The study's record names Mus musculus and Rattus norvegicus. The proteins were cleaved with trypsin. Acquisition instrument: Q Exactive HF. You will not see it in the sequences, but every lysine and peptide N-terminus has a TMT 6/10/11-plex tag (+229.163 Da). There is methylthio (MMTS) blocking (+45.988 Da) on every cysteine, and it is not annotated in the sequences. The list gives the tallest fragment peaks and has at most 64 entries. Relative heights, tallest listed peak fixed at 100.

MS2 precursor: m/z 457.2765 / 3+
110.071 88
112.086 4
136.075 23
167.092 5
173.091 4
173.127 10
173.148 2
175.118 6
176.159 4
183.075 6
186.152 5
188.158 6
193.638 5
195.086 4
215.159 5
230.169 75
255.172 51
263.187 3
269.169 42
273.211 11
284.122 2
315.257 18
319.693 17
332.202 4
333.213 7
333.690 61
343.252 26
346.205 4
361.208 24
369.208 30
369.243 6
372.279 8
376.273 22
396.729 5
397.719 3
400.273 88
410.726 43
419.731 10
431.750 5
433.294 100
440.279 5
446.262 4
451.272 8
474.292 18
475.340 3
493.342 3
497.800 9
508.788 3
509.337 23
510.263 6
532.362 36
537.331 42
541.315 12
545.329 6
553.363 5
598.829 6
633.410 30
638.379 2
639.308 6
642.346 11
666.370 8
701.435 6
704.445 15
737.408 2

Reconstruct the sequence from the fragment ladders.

The precursor ion at m/z 457.2765 carries charge 3+, so its neutral mass is 1368.808 Da.

Starting from water plus a proton (19.018), the y series reads from the C-terminus:
y1 376.273: +357.255 = K(+229.16)
y2 433.294: +57.021 = G
y3 532.362: +99.068 = V
y4 633.410: +101.048 = T
y5 704.445: +71.035 = A
Delta (MH+ - last y): 665.37 = a gap, not read here

b ions in order from the N-terminus, measured from a proton (1.007):
b1 343.252: +342.245 = L/I with the terminal +229.16
b2 400.273: +57.021 = G
b3 537.331: +137.058 = H
b4 666.370: +129.039 = E
b5 737.408: +71.038 = A

Spectrum assigned to LGHEATVGK (calc. 1368.813 Da). Telling L from I takes more than these masses.

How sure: confident
Peak identities:
110.07 → imm(H)
167.09 → GH-28 internal
173.09 → AT internal
195.09 → GH internal
230.17 → intact tag
269.17 → b3(2+)
315.26 → a1
333.69 → b4(2+)
343.25 → b1
369.21 → b5(2+)
372.28 → a2
376.27 → y1
400.27 → b2
410.73 → b6-18(2+)
419.73 → b6(2+)
433.29 → y2
451.27 → parent-18(3+)
509.34 → a3
532.36 → y3
537.33 → b3
633.41 → y4
638.38 → a4
666.37 → b4
704.45 → y5
737.41 → b5